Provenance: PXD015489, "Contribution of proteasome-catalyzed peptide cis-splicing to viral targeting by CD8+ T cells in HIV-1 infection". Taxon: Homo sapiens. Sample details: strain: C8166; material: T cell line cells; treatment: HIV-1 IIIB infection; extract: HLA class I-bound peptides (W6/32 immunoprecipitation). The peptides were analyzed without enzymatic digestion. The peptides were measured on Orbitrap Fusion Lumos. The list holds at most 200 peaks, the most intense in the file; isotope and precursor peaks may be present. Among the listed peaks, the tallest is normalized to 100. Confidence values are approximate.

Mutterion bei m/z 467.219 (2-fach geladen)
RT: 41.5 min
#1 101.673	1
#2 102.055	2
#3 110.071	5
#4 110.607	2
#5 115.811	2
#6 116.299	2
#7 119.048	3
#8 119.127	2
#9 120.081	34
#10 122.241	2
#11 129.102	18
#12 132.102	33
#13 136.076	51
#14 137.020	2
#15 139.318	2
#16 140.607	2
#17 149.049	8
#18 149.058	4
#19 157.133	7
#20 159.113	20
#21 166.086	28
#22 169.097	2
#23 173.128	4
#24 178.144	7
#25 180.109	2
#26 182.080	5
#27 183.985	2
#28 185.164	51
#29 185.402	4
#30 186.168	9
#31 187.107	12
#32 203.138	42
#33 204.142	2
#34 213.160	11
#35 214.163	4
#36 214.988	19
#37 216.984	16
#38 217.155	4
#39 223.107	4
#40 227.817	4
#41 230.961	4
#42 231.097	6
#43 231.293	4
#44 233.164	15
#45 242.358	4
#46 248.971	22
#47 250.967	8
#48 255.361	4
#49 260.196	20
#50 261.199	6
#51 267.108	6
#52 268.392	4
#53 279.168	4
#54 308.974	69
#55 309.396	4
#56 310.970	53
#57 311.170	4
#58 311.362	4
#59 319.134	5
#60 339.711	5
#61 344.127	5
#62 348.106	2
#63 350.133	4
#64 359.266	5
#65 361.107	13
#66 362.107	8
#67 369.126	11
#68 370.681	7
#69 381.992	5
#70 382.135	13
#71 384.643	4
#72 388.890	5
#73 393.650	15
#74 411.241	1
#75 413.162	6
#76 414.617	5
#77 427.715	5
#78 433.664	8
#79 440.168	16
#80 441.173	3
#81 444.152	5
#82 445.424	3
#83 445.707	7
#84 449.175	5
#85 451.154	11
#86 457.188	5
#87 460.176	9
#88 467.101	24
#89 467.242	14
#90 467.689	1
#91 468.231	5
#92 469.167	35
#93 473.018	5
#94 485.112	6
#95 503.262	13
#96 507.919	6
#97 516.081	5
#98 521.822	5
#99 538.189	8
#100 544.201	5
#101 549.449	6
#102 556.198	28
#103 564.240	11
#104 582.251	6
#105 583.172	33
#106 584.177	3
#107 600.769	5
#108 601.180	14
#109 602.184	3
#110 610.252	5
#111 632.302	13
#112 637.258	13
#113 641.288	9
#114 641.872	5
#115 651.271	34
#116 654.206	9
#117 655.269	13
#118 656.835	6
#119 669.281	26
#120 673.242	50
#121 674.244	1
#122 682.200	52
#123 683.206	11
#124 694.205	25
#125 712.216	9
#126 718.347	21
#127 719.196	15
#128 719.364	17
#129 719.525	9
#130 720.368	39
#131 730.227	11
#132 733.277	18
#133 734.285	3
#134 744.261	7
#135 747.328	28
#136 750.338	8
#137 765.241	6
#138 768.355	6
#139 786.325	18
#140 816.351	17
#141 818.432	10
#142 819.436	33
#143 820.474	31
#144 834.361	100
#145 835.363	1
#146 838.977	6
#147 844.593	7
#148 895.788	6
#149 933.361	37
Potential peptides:
- VSDEHSLF | 0.99
Modifications: none | Formula: C41H60N10O15 | Intensity explained: 18% | Cleavages seen: 6 of 7 | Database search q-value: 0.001 | Protein match: Phosphoinositide 3-kinase regulatory subunit 4 (PIK3R4, Q99570) | Protein positions: 1001-1008 | Measured neutral mass: 932.423 Da | Order taken from the database: H5-S6
Fragment assignments: E immonium (102.055), H immonium (110.071), F immonium (120.081), a2 (159.113), y1 (166.086), b2-H2O (169.097), b2 (187.107), y2 (279.168), b6-H2O^2 (319.134), b4-H2O (413.162), y4 (503.262), y5 (632.302), b6-H2O (637.258), b6 (655.269), y6 (747.328), b7-H2O (750.338), b7 (768.355), y7-H2O (816.351), y7 (834.361), y7 13C (835.363)